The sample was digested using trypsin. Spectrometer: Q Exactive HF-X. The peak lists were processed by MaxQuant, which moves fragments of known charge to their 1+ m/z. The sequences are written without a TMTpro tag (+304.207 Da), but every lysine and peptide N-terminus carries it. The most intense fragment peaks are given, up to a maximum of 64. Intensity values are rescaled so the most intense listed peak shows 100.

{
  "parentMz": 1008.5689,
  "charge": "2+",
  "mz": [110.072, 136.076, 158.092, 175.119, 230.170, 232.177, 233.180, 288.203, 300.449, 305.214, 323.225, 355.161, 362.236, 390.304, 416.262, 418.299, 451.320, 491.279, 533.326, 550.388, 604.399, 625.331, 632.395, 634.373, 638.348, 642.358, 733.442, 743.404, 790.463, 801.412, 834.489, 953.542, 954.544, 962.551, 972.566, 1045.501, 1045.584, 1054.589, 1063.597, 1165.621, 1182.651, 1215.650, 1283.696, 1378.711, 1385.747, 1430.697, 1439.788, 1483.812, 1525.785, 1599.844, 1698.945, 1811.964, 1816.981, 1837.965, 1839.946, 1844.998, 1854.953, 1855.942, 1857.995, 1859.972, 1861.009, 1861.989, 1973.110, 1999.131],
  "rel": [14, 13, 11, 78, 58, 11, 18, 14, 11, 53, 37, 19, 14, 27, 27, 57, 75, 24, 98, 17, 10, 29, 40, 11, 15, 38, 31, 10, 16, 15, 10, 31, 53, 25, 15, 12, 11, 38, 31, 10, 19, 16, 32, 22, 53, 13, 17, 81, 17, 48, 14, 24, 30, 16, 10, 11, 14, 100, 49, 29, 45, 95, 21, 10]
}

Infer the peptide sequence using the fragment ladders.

Converting the precursor at m/z 1008.5689 (2+) to neutral mass gives 2015.123 Da.

y ions: C-terminus first, starting mass water plus a proton (19.018):
y1 175.119: +156.101 = R
y2 288.203: +113.084 = L/I
y3 416.262: +128.059 = Q
y5 642.358: +226.096 = a mass that would fit E + P
y6 743.404: +101.046 = T
y8 953.542: +210.138 = a mass that would fit L/I + P
y9 1054.589: +101.047 = T
y10 1182.651: +128.062 = Q
y11 1283.696: +101.045 = T
y13 1483.812: +200.116 = a mass that would fit L/I + S, or T + V
Whole peptide (MH+) minus the last y ion: 532.32 = a mass that would fit D + L/I, or E + V, or M + P, after taking off the terminal +304.21

Reading the b ions from the N-terminus, with a proton (1.007) as the start:
b1 418.299: +417.292 = L/I with the terminal +304.21
b2 533.326: +115.027 = D
b3 632.395: +99.069 = V
b4 733.442: +101.047 = T
b5 834.489: +101.047 = T
b6 962.551: +128.062 = Q
b7 1063.597: +101.046 = T

Combined: LDVTTQT(210.138 Da)T(226.096 Da)QLR. These steps give only the mass of each gap. Mass does not tell L from I, so L stands for either.

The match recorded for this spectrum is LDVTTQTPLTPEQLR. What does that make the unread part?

PL weighs 210.137, for the gap of 210.138.
PE weighs 226.095, for the gap of 226.096.
Peptide mass: 2015.122 Da (calculated).

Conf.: 0.99
Labelled peaks:
m/z 158.09: y1-NH3
m/z 175.12: y1
m/z 288.20: y2
m/z 305.21: intact tag
m/z 355.16: int PEQ
m/z 390.30: a1
m/z 416.26: y3
m/z 418.30: b1
m/z 533.33: b2
m/z 604.40: a3
m/z 625.33: y5-NH3
m/z 632.40: b3
m/z 642.36: y5
m/z 733.44: b4
m/z 743.40: y6
m/z 834.49: b5
m/z 953.54: y8
m/z 962.55: b6
m/z 1045.58: b7-H2O
m/z 1054.59: y9
m/z 1063.60: b7
m/z 1165.62: y10-NH3
m/z 1182.65: y10
m/z 1283.70: y11
m/z 1483.81: y13